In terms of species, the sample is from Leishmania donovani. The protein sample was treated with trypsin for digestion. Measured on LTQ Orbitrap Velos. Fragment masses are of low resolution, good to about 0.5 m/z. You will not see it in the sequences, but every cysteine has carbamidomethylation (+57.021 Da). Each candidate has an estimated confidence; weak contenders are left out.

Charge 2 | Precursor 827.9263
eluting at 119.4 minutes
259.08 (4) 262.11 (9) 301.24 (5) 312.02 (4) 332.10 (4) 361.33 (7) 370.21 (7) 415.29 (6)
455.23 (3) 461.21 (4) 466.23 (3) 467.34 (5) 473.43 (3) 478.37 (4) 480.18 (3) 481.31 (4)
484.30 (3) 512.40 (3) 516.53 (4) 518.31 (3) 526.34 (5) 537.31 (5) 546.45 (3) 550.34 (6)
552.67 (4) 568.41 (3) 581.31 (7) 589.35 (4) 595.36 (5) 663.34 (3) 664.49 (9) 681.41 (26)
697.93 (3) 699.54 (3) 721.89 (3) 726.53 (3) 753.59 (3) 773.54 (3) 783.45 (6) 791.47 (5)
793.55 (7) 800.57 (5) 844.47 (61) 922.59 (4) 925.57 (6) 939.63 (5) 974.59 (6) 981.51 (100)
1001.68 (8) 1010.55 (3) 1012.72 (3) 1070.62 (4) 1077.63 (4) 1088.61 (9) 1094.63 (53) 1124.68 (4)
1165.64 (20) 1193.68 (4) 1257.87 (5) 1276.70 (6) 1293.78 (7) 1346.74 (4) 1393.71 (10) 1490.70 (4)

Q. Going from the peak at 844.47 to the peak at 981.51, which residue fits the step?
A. For a gap of 137.04, the match is histidine (H), with residue mass 137.06.

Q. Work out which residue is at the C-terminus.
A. It is arginine (R).

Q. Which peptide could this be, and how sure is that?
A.
1) FLTQALHYNTGFSR, high

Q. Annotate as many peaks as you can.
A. 262.11 -> y2, 466.23 -> y4, 473.43 -> b4-NH3, 550.34 -> y5-NH3, 663.34 -> y6-H2O, 664.49 -> y6-NH3, 681.41 -> y6, 793.55 -> b7-H2O, 844.47 -> y7, 974.59 -> b8, 981.51 -> y8, 1070.62 -> b9-H2O, 1077.63 -> y9-NH3, 1088.61 -> b9, 1094.63 -> y9, 1165.64 -> y10, 1276.70 -> y11-NH3, 1293.78 -> y11, 1393.71 -> b12

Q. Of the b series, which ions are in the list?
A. b8, b9 and b12.